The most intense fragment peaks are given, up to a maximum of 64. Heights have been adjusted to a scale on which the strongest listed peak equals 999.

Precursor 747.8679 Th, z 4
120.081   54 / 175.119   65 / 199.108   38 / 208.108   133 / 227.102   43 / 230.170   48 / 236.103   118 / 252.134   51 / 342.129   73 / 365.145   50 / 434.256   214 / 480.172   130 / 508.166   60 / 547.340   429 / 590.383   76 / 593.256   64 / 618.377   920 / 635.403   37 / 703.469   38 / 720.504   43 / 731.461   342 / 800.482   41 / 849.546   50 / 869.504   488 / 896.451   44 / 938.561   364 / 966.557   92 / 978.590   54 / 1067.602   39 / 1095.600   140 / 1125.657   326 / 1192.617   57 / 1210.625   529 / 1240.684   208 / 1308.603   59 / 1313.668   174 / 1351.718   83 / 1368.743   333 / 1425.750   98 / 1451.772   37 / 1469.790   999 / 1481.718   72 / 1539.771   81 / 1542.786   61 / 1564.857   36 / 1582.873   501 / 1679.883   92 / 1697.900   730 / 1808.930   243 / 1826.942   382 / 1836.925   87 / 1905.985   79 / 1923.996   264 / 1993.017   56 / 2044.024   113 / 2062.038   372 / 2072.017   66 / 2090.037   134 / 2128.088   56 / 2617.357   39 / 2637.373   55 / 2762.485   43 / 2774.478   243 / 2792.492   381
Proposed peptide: [+304.2071]-ELALS[+79.9663]S[+79.9663]PEDLTQDFEELK[+304.2071]R (confidence 0.99)
PTMs: a TMTpro tag on the N-terminus, phosphorylation on S5, phosphorylation on S6 and a TMTpro tag on K18 | Calculated monoisotopic mass: 2987.4427 Da | Precursor mass error: -0.1 ppm | Matched intensity: 60% | Bonds covered: 16 of 18 | Order not fixed by the main ion series: L17-K18
Fragment ions:
120.081   54 <imm F> / 175.119   65 <y1> / 199.108   38 <int PE-28> / 208.108   133 <unknown> / 227.102   43 <int PE> / 230.170   48 <unknown> / 236.103   118 <unknown> / 252.134   51 <unknown> / 342.129   73 <int PED> / 365.145   50 <unknown> / 434.256   214 <b1> / 480.172   130 <unknown> / 508.166   60 <unknown> / 547.340   429 <b2> / 590.383   76 <a3> / 593.256   64 <unknown> / 618.377   920 <b3> / 635.403   37 <unknown> / 703.469   38 <a4> / 720.504   43 <y3> / 731.461   342 <b4> / 800.482   41 <b5-98> / 849.546   50 <y4> / 869.504   488 <unknown> / 896.451   44 <unknown> / 938.561   364 <unknown> / 966.557   92 <unknown> / 978.590   54 <y5> / 1067.602   39 <unknown> / 1095.600   140 <unknown> / 1125.657   326 <y6> / 1192.617   57 <unknown> / 1210.625   529 <unknown> / 1240.684   208 <y7> / 1308.603   59 <b9-98> / 1313.668   174 <unknown> / 1351.718   83 <y8-17> / 1368.743   333 <y8> / 1425.750   98 <unknown> / 1451.772   37 <y9-18> / 1469.790   999 <y9> / 1481.718   72 <unknown> / 1539.771   81 <unknown> / 1542.786   61 <unknown> / 1564.857   36 <y10-18> / 1582.873   501 <y10> / 1679.883   92 <y11-18> / 1697.900   730 <y11> / 1808.930   243 <y12-18> / 1826.942   382 <y12> / 1836.925   87 <unknown> / 1905.985   79 <y13-18> / 1923.996   264 <y13> / 1993.017   56 <y14-98> / 2044.024   113 <unknown> / 2062.038   372 <unknown> / 2072.017   66 <unknown> / 2090.037   134 <unknown> / 2128.088   56 <unknown> / 2617.357   39 <unknown> / 2637.373   55 <unknown> / 2762.485   43 <unknown> / 2774.478   243 <unknown> / 2792.492   381 <unknown>

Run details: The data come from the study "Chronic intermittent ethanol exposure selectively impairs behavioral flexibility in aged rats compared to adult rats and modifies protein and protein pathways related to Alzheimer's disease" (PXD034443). Derived from Rattus norvegicus. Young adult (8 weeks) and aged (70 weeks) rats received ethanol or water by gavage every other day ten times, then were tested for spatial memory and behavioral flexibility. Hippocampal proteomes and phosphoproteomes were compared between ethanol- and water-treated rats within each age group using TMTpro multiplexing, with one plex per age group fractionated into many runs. The sample: material: hippocampus; time: young adult (8 weeks old at start); extract: phosphopeptide enrichment; tmt mix: ethanol gavage and water gavage rats; fraction: 3. Digestion of the proteins employed trypsin. The spectra were recorded on Q Exactive HF.